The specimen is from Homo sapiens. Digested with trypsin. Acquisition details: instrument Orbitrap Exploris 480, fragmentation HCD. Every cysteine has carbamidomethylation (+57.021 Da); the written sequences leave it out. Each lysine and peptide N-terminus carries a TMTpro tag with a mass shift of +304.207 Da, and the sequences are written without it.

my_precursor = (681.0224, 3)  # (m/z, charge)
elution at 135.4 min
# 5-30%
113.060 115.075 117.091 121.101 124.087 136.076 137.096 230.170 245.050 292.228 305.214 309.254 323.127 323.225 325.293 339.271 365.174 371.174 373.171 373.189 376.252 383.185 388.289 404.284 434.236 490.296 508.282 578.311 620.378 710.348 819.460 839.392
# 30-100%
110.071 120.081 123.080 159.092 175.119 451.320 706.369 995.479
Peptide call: ASDQLQVGVEFEASTR
Certainty: 99%
Other contenders: none
Molecular formula: C81[13C]7H142N22[15N]2O31; Monoisotopic mass: 2040.0448 Da; Precursor error: +0.3 ppm; Intensity explained: 34%; Backbone bonds with an ion: 9 of 15; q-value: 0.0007; Species: Homo sapiens; Residues the ladder does not order: S2-D3, Q6-V7, G8-V9, F11-E12, A13-T15
Fragment assignments:
  120.081 imm. F
  175.119 y1
  305.214 intact tag
  376.252 b1
  434.236 y4
  578.311 b3
  706.369 b4
  710.348 y6
  819.460 b5
  839.392 y7
  995.479 y9